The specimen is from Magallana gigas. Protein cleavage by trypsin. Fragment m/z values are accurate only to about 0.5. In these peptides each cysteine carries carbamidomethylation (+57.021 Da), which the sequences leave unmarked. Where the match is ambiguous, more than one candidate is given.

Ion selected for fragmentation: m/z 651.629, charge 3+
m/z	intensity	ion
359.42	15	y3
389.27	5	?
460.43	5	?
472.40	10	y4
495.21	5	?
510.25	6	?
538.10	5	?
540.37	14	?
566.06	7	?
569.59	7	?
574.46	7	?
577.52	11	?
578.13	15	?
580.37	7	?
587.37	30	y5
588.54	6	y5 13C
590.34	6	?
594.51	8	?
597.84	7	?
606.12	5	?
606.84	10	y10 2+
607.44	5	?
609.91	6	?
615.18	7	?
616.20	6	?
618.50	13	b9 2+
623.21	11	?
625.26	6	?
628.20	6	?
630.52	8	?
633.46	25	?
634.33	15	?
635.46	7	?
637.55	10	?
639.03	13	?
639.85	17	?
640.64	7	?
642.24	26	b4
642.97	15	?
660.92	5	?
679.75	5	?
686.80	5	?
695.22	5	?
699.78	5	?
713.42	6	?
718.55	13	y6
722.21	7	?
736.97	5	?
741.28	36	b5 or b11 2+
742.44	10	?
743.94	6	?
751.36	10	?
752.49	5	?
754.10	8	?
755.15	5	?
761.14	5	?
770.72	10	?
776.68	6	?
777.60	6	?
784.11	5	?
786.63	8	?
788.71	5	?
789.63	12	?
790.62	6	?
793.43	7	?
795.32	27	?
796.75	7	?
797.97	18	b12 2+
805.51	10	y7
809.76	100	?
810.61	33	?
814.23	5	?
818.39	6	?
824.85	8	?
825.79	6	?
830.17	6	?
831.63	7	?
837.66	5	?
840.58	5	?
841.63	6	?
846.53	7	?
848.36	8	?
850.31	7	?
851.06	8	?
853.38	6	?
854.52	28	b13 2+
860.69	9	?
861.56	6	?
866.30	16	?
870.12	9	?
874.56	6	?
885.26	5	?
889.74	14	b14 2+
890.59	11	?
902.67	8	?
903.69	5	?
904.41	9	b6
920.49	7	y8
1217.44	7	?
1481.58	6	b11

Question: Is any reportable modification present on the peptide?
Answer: No, none to report.

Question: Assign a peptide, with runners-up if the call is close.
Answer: YWEYVYEDSMDLIAR 99%